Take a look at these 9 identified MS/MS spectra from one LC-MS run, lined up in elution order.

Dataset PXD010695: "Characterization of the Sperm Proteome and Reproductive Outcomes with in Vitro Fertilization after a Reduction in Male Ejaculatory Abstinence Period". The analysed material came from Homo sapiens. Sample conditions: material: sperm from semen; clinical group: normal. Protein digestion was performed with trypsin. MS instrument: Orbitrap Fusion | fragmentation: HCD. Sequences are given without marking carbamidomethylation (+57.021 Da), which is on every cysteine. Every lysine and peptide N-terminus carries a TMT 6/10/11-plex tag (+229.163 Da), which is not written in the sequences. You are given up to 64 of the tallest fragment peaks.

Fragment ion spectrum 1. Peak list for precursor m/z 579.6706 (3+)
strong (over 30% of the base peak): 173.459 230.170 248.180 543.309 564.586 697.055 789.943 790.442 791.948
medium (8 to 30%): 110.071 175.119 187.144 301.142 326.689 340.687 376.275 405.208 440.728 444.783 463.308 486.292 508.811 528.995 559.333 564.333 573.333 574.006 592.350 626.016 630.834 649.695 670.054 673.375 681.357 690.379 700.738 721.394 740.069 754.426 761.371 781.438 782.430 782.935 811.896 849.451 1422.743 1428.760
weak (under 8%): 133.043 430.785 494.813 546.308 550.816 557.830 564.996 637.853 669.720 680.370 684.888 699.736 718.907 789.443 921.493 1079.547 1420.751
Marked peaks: 376.275: y1 +K; 463.308: y2 +S; 592.350: y3 +E; 721.394: y4 +E; 849.451: y5 +Q; 1079.547: y7 +TE; 718.907: y8++ +K; 444.783: b4++; 508.811: b5++ +Q; 573.333: b6++ +E; 637.853: b7++ +E; 564.333: b6-H2O++; 230.170: whole tag
Candidate: AKTEQEESK
Assignment confidence: 0.99
Chemical formula: C66[13C]12H132N15[15N]3O25
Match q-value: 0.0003
Taxon: Homo sapiens

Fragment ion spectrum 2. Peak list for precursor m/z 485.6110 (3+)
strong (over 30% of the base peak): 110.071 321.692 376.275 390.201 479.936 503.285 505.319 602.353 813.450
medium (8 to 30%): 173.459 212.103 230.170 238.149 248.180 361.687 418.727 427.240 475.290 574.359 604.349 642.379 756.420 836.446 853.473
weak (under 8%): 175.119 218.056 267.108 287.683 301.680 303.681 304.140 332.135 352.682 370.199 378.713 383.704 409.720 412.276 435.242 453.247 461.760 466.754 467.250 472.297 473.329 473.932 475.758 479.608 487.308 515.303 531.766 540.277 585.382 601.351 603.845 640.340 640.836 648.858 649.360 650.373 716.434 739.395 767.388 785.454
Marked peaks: 376.275: y1 +K; 505.319: y2 +E; 642.379: y3 +H; 321.692: y3++; 756.420: y4 +N; 378.713: y4++; 853.473: y5 +P; 427.240: y5++; 390.201: b1 +C; 503.285: b2 +I; 602.353: b3 +V; 813.450: b5 +PN; 475.758: b6++ +H; 540.277: b7++ +E; 487.308: y2-H2O; 739.395: y4-NH3; 370.199: y4-NH3++; 836.446: y5-NH3; 418.727: y5-NH3++; 466.754: b6-H2O++; 531.766: b7-NH3++; 475.290: a2; 574.359: a3; 785.454: a5; 479.608: precursor-H2O+++; 479.936: precursor-NH3+++; 212.103: internal-PN; 267.108: internal-HE; 110.071: imm H; 230.170: whole tag
Candidate: CIVPNHEK
Assignment confidence: 0.99
Chemical formula: C58[13C]8H109N15[15N]2O17S
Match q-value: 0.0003
Taxon: Homo sapiens

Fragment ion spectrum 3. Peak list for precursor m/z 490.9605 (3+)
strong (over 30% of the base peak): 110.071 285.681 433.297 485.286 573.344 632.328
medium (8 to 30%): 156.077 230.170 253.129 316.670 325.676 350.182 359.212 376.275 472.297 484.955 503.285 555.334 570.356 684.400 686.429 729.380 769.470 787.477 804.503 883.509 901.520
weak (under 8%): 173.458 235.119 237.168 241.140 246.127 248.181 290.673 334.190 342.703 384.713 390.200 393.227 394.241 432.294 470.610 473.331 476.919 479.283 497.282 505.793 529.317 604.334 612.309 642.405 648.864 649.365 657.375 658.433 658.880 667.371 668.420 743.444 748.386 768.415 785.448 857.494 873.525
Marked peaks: 376.275: y1 +K; 433.297: y2 +G; 570.356: y3 +H; 285.681: y3++; 684.400: y4 +N; 342.703: y4++; 785.448: y5 +T; 393.227: y5++; 359.212: b1 +E; 472.297: b2 +I; 573.344: b3 +T; 686.429: b4 +I; 787.477: b5 +T; 901.520: b6 +N; 667.371: y4-NH3; 334.190: y4-NH3++; 768.415: y5-NH3; 384.713: y5-NH3++; 555.334: b3-H2O; 668.420: b4-H2O; 769.470: b5-H2O; 883.509: b6-H2O; 658.433: a4; 873.525: a6; 484.955: precursor-H2O+++; 485.286: precursor-NH3+++; 110.071: imm H; 230.170: whole tag
Candidate: EITITNHGK
Assignment confidence: 0.99
Chemical formula: C59[13C]8H113N15[15N]2O19
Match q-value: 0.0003
Taxon: Homo sapiens

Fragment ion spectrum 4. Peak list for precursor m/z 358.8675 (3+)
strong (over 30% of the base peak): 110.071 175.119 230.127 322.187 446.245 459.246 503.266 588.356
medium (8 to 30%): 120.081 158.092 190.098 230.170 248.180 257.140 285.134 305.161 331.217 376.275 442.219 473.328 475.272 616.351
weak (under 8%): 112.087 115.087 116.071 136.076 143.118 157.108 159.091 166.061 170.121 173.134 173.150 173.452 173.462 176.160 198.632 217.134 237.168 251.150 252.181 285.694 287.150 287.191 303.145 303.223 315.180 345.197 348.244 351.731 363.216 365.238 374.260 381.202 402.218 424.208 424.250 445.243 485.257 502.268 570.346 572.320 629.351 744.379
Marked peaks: 175.119: y1 +R; 322.187: y2 +F; 459.246: y3 +H; 230.127: y3++; 629.351: y5 +GL; 315.180: y5++; 744.379: y6 +D; 331.217: b1 +T; 446.245: b2 +D; 503.266: b3 +G; 616.351: b4 +L; 157.108: y1-H2O; 158.092: y1-NH3; 305.161: y2-NH3; 442.219: y3-NH3; 485.257: b3-H2O; 303.223: a1; 475.272: a3; 588.356: a4; 251.150: internal-LH; 257.140: internal-HF-CO; 285.134: internal-HF; 110.071: imm H; 112.087: imm R-NH3; 120.081: imm F; 230.170: whole tag
Candidate: TDGLHFR
Assignment confidence: 0.99
Chemical formula: C45[13C]4H76N13[15N]O13
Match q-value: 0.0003
Taxon: Homo sapiens

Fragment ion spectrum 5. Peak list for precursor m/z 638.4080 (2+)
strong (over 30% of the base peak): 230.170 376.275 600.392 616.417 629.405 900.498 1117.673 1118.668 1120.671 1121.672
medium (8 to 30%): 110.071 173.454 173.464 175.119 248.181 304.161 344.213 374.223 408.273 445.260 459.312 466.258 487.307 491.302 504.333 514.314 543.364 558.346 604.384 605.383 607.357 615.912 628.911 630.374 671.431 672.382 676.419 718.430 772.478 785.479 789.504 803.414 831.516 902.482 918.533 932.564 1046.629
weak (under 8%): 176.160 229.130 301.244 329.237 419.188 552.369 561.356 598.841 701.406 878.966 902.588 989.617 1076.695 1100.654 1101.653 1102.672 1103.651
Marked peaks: 376.275: y1 +K; 504.333: y2 +Q; 605.383: y3 +T; 676.419: y4 +A; 789.504: y5 +L; 902.588: y6 +I; 989.617: y7 +S; 374.223: b2 +GS; 487.307: b3 +I; 600.392: b4 +L; 671.431: b5 +A; 772.478: b6 +T; 459.312: a3; 629.405: precursor-H2O++; 230.170: whole tag
Candidate: GSILATQK
Assignment confidence: 0.99
Chemical formula: C51[13C]8H104N12[15N]2O16
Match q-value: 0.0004
Taxon: Homo sapiens
Probable second peptide in the scan: NTLNIDK (2+), giving 445.260: b2; 491.302: y2; 558.346: b3; 604.384: y3; 718.430: y4; 831.516: y5; 900.498: b6; 932.564: y6

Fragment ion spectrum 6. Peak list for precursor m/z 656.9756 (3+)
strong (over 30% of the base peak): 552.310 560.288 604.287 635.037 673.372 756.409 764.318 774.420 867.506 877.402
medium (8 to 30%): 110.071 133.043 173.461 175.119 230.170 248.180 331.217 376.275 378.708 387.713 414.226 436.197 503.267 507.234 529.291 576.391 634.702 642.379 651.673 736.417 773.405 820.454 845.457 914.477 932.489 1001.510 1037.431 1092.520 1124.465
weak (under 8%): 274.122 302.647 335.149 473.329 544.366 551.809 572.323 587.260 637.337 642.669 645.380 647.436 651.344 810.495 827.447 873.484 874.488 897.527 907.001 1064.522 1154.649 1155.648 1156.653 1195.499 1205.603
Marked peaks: 175.119: y1 +R; 335.149: y2 +C; 436.197: y3 +T; 507.234: y4 +A; 604.287: y5 +P; 302.647: y5++; 764.318: y6 +C; 877.402: y7 +L; 1037.431: y8 +C; 1124.465: y9 +S; 1195.499: y10 +A; 503.267: b3 +SAD; 560.288: b4 +G; 673.372: b5 +L; 774.420: b6 +T; 845.457: b7 +A; 932.489: b8 +S; 1092.520: b9 +C; 1205.603: b10 +L; 587.260: y5-NH3; 756.409: b6-H2O; 827.447: b7-H2O; 914.477: b8-H2O; 645.380: a5; 1064.522: a9; 274.122: internal-CL; 133.043: imm C(cam); 230.170: whole tag
Candidate: SADGLTASCLCPATCR
Assignment confidence: 0.99
Chemical formula: C75[13C]4H134N23[15N]O28S3
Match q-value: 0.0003
Taxon: Homo sapiens

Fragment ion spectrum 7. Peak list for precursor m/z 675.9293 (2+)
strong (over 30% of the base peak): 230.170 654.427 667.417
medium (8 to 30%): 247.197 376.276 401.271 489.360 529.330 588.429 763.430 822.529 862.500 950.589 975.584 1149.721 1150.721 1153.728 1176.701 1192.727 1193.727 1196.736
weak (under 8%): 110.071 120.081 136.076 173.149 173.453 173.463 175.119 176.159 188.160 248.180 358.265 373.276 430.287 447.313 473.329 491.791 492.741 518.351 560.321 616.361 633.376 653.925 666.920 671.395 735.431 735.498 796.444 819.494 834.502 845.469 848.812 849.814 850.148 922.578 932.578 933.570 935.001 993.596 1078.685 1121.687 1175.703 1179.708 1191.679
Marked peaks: 376.276: y1 +K; 489.360: y2 +L; 588.429: y3 +V; 735.498: y4 +F; 616.361: b3 +RET; 763.430: b4 +F; 862.500: b5 +V; 975.584: b6 +L; 358.265: y1-H2O; 845.469: b5-NH3; 735.431: a4; 834.502: a5; 666.920: precursor-H2O++; 667.417: precursor-NH3++; 120.081: imm F; 230.170: whole tag
Candidate: RETFVLK
Assignment confidence: 0.85
Other contenders: none of these (prob. 0.15)
Chemical formula: C57[13C]8H109N13[15N]2O15
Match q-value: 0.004
Taxon: Homo sapiens

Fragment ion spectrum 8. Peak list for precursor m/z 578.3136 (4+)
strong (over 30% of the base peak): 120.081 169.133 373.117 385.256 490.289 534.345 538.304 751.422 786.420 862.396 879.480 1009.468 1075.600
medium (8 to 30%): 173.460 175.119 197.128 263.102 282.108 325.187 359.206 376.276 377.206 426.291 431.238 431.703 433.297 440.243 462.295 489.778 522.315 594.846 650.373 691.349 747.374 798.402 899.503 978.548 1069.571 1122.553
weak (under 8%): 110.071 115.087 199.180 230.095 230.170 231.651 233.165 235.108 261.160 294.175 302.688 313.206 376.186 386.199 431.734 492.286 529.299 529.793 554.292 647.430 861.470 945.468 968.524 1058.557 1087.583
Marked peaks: 175.119: y1 +R; 385.256: y3 +PI; 522.315: y4 +H; 650.373: y5 +Q; 751.422: y6 +T; 879.480: y7 +Q; 440.243: y7++; 978.548: y8 +V; 489.778: y8++; 1075.600: y9 +P; 538.304: y9++; 359.206: y9+++; 594.846: y10++ +I; 377.206: b1 +M[+15.9949]; 490.289: b2 +I; 747.374: b4 +PC; 862.396: b5 +D; 1009.468: b6 +F; 1122.553: b7 +L; 861.470: y7-H2O; 431.238: y7-H2O++; 431.734: y7-NH3++; 529.299: y9-H2O++; 529.793: y9-NH3++; 426.291: b2-CH4SO; 798.402: b5-CH4SO; 945.468: b6-CH4SO; 1058.557: b7-CH4SO; 462.295: a2; 169.133: internal-PV-CO; 197.128: internal-PV; 233.165: internal-FL-CO; 235.108: internal-DF-CO; 261.160: internal-FL; 263.102: internal-DF; 325.187: internal-PVQ; 373.117: internal-PCD; 376.186: internal-DFL; 554.292: internal-PVQTQ; 691.349: internal-PVQTQH; 110.071: imm H; 120.081: imm F; 230.170: whole tag
Candidate: M[+15.9949]IPCDFLIPVQTQHPIR
Assignment confidence: 0.99
Chemical formula: C101[13C]4H169N26[15N]O27S2
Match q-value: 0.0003
Taxon: Homo sapiens

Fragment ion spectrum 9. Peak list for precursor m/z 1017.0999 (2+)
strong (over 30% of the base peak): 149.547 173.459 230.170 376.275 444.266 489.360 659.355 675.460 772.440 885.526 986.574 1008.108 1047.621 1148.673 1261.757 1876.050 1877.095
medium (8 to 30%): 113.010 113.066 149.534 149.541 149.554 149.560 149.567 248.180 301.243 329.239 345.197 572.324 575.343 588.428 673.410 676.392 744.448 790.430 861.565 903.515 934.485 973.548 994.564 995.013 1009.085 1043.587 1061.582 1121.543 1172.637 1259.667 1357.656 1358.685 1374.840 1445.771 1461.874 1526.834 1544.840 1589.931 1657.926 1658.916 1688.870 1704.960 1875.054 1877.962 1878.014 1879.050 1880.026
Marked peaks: 376.275: y1 +K; 489.360: y2 +I; 588.428: y3 +V; 675.460: y4 +S; 861.565: y6 +SV; 1047.621: y8 +GE; 1148.673: y9 +T; 1261.757: y10 +L; 1374.840: y11 +I; 1461.874: y12 +S; 1589.931: y13 +Q; 1704.960: y14 +D; 329.239: b1 +V; 444.266: b2 +D; 572.324: b3 +Q; 659.355: b4 +S; 772.440: b5 +I; 885.526: b6 +L; 986.574: b7 +T; 1043.587: b8 +G; 1172.637: b9 +E; 1259.667: b10 +S; 1445.771: b12 +VS; 1544.840: b13 +V; 1657.926: b14 +I; 1526.834: b13-H2O; 301.243: a1; 744.448: a5; 230.170: whole tag; 1658.916: b14 iso1
Candidate: VDQSILTGESVSVIK
Assignment confidence: 0.99
Chemical formula: C84[13C]8H159N19[15N]2O29
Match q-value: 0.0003